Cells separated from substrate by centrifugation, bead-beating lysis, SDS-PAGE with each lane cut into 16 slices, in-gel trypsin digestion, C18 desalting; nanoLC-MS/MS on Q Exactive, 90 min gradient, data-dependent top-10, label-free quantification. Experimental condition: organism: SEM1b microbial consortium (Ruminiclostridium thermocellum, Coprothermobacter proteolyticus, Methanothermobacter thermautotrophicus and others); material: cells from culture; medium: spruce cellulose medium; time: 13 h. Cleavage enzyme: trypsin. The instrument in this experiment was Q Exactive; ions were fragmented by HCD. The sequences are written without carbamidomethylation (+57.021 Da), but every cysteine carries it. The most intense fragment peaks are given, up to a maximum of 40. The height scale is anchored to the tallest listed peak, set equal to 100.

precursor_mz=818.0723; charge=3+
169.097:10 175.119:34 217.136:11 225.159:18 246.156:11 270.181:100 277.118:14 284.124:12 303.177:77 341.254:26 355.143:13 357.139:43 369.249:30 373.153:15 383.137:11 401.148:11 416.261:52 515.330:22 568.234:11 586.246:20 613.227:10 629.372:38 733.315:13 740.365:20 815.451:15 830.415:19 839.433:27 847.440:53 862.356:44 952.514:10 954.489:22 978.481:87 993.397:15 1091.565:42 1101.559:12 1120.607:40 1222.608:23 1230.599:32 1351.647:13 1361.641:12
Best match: VGIVPGSDTGAFEMLM[+15.9949]W[+15.9949]NVLGAR
Probability: 0.60
Other possibilities: VGIVPGSDTGAFEM[+15.9949]LM[+15.9949]WNVLGAR - 0.35
Localization is not certain.
Precursor neutral mass: 2451.195 Da
Ion assignments, taking the likeliest candidate:
175.119,y1
246.156,y2
270.181,b3
277.118,int. FE
303.177,y3
341.254,a4
357.139,int. PGSD
369.249,b4
416.261,y4
515.330,y5
629.372,y6
954.489,b11
978.481,y8
1091.565,y9
1101.559,b12
1222.608,y10
1230.599,b13
1351.647,y11
1361.641,b14